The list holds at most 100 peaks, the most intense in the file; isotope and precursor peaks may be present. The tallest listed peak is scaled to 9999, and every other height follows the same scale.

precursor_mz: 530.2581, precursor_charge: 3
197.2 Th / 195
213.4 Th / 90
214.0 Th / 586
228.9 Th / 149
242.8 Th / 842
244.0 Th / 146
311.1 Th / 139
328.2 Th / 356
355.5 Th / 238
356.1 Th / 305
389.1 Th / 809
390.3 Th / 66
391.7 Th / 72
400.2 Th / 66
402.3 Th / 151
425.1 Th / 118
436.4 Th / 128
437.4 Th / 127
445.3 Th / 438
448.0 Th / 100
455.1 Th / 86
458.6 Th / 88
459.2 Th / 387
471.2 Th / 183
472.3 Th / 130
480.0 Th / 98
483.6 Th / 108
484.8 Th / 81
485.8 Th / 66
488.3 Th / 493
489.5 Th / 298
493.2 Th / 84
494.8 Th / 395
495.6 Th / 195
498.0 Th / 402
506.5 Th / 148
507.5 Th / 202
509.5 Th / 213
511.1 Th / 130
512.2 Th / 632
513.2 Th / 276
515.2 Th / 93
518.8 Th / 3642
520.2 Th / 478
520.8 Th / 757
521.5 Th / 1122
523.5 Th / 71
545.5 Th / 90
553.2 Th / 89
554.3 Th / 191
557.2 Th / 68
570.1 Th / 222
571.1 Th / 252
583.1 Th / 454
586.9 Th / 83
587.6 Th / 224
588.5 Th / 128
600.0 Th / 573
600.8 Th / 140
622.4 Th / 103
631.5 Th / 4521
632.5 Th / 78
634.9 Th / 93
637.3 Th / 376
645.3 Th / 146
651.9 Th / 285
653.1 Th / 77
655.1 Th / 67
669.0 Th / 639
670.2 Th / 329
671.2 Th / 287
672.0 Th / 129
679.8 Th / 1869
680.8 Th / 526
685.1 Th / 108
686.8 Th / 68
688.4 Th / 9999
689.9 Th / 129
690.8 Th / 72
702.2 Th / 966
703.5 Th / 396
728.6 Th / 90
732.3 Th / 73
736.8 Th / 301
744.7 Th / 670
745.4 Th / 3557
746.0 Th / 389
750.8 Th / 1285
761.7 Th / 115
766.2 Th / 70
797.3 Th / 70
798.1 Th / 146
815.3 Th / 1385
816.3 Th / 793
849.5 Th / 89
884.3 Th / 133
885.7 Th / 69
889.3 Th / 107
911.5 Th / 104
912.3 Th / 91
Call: VNNPGEEGFDASKPK (0.99)
Mods: none | Formula: C68H105N19O25 | Calculated monoisotopic mass: 1587.7529 Da | Cleavages seen: 4 of 14 | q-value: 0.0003 | Order not shown by the fragments: G5-K15
Fragment annotation: b2 (214.0); b3 (328.2); y11^3+ (389.1); b10-H2O^2+ (521.5); y12^2+ (631.5); y13^2+ (688.4); y14^2+ (745.4)

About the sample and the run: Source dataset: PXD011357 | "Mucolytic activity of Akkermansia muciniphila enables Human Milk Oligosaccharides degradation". The sample analysed here came from Akkermansia muciniphila ATCC BAA-835. Experimental condition: strain: Muc T (ATCC BAA-835); material: cells; genotype: wild type; medium: basal medium with 0.5% purified mucin; time: 15 h. The peptides come from proteins digested with trypsin. Fragment spectra were generated by CID and measured on LTQ Orbitrap. The fragment scans are low resolution (about ±0.5 m/z).